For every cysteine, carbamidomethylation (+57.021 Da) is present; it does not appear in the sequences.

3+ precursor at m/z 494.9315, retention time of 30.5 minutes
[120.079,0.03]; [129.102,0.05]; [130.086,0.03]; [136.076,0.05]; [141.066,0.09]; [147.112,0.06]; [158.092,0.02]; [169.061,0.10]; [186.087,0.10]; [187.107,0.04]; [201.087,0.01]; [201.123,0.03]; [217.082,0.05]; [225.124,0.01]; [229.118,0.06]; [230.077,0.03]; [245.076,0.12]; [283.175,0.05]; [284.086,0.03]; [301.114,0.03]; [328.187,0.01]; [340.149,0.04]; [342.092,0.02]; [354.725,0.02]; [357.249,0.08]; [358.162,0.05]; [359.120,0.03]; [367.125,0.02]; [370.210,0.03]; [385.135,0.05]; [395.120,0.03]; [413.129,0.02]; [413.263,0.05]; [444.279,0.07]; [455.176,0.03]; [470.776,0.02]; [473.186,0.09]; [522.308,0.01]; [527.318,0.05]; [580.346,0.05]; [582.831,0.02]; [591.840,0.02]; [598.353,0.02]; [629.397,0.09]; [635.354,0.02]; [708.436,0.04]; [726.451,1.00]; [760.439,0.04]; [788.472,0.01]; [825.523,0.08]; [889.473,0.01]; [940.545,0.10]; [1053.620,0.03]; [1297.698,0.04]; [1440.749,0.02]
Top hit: ANDELDVPGKSPLK [0.99]
Mods: none
Theoretical neutral mass: 1481.7726 Da
Source protein: Phosphatidylglycerol/phosphatidylinositol transfer protein (SMACR_01756, A0A8S9A4E4)
Organism: Sordaria macrospora
Fragment annotation: 147.112 y_1+ | 357.249 y_3+ | 444.279 y_4+ | 629.397 y_6+ | 726.451 y_7+ | 825.523 y_8+ | 413.263 y_8++ | 940.545 y_9+ | 470.776 y_9++ | 1053.620 y_10+ | 527.318 y_10++ | 591.840 y_11++ | 1297.698 y_12+ | 186.087 b_2+ | 301.114 b_3+ | 129.102 y_1-H2O+ | 130.086 y_1-NH3+ | 708.436 y_7-H2O+ | 354.725 y_7-H2O++ | 582.831 y_11-H2O++ | 169.061 b_2-NH3+ | 284.086 b_3-NH3+ | 413.129 b_4-NH3+ | 158.092 a_2+ | 201.123 int(LD-CO) | 217.082 int(DE-CO) | 229.118 int(LD) | 230.077 int(ND) | 245.076 int(DE) | 283.175 int(PGK) | 328.187 int(LDV) | 340.149 int(DEL-H2O) | 358.162 int(DEL) | 359.120 int(NDE) | 370.210 int(PGKS) | 473.186 int(DELD) | 580.346 int(PGKSPL)

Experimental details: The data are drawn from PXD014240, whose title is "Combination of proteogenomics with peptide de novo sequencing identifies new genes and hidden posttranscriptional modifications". organism=Sordaria macrospora. Experimental condition: strain: R19027 (wild type); genotype: wild type; genome: PRJNA391581; material: mycelium; time: 7 days; medium: BMM liquid medium; method: trypsin digestion, pH 8. Enzymatic digestion was performed using trypsin.